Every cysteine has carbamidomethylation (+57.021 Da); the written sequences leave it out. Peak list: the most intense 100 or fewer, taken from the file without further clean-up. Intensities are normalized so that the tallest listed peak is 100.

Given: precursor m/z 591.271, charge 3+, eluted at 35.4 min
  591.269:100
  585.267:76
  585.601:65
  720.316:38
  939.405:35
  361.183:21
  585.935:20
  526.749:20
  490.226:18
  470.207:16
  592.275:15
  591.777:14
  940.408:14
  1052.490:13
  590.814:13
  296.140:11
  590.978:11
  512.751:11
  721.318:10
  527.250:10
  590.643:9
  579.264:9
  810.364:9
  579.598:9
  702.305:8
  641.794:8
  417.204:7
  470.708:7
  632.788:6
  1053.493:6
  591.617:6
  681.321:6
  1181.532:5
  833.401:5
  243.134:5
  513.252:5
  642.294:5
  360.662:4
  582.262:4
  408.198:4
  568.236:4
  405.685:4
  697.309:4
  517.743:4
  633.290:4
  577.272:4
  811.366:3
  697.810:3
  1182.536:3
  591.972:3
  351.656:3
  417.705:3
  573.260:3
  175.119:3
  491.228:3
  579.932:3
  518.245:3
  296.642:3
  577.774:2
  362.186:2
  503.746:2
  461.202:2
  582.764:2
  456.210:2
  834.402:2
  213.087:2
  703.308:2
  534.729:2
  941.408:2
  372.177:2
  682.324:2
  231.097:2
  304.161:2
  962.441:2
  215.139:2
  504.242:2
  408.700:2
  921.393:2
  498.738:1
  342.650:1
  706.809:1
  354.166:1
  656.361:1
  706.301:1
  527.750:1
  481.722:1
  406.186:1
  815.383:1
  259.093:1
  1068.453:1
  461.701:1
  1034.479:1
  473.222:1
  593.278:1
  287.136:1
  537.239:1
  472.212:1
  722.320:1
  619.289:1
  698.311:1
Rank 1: SDEHVLEELETEGER
Confidence: 0.99
Close rivals: none close
Formula: C72H114N20O32
Explained intensity: 83%
Backbone bonds with an ion: 10 of 14
Marked peaks: 175.12 -> y1 | 304.16 -> y2 | 361.18 -> y3 | 490.23 -> y4 | 296.14 -> y5(2+) | 720.32 -> y6 | 360.66 -> y6(2+) | 833.40 -> y7 | 417.20 -> y7(2+) | 962.44 -> y8 | 481.72 -> y8(2+) | 568.24 -> b5 | 681.32 -> b6 | 810.36 -> b7 | 405.69 -> b7(2+) | 939.41 -> b8 | 470.21 -> b8(2+) | 1052.49 -> b9 | 526.75 -> b9(2+) | 1181.53 -> b10 | 641.79 -> b11(2+) | 287.14 -> y2-NH3 | 472.21 -> y4-H2O | 573.26 -> y5-H2O | 702.31 -> y6-H2O | 351.66 -> y6-H2O(2+) | 815.38 -> y7-H2O | 408.20 -> y7-H2O(2+) | 537.24 -> y9-H2O(2+) | 921.39 -> b8-H2O | 461.20 -> b8-H2O(2+) | 1034.48 -> b9-H2O | 517.74 -> b9-H2O(2+) | 582.26 -> b10-H2O(2+) | 632.79 -> b11-H2O(2+) | 697.31 -> b12-H2O(2+) | 585.27 -> parent-H2O(3+) | 591.27 -> parent(3+) | 213.09 -> int. ET-H2O | 215.14 -> int. LE-CO | 231.10 -> int. ET | 243.13 -> int. LE | 259.09 -> int. EE | 354.17 -> int. LEE-H2O | 372.18 -> int. LEE | 473.22 -> int. ELET | 296.64 -> y5(2+) 13C | 362.19 -> y3 13C | 406.19 -> b7(2+) 13C | 408.70 -> y7-H2O(2+) 13C | 417.71 -> y7(2+) 13C | 461.70 -> b8-H2O(2+) 13C | 470.71 -> b8(2+) 13C | 491.23 -> y4 13C | 518.25 -> b9-H2O(2+) 13C | 527.25 -> b9(2+) 13C | 527.75 -> b9(2+) 13C2 | 582.76 -> b10-H2O(2+) 13C | 585.60 -> parent-H2O(3+) 13C | 585.94 -> parent-H2O(3+) 13C2 | 633.29 -> b11-H2O(2+) 13C | 642.29 -> b11(2+) 13C | 682.32 -> b6 13C | 697.81 -> b12-H2O(2+) 13C | 698.31 -> b12-H2O(2+) 13C2 | 703.31 -> y6-H2O 13C | 721.32 -> y6 13C | 722.32 -> y6 13C2 | 811.37 -> b7 13C | 834.40 -> y7 13C | 940.41 -> b8 13C | 941.41 -> b8 13C2 | 1053.49 -> b9 13C | 1182.54 -> b10 13C

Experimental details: Conditions of this sample: run type: standard. The fragmentation method was HCD. No biological sample was used; the peptides were synthesised.